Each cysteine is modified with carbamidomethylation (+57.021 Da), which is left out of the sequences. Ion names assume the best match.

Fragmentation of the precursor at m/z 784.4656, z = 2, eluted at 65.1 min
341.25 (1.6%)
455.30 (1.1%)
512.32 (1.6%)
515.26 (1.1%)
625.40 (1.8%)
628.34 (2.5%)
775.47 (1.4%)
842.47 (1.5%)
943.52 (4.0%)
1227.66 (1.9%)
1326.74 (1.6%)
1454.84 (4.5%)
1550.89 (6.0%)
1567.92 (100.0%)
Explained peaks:
y4 515.26
y5 628.34
y7 842.47
y8 943.52
y11 1227.66
y12 1326.74
y13 1454.84
b3 341.25
b4 455.30
b5 512.32
b6 625.40
precursor-H2O++ 775.47
precursor 1567.92
Peptide: IKVNGITTLIENPR, 99%
Mods: none
Chemical formula: C69H122N20O21
Error: +4.7 ppm
Explained intensity: 95%
Bond coverage: 9 of 13
Source protein: Uncharacterized protein (A0A6M4B9T0)

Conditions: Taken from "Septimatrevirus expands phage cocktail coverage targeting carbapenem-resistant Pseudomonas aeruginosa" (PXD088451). For digestion, trypsin was used. These spectra were measured on timsTOF HT.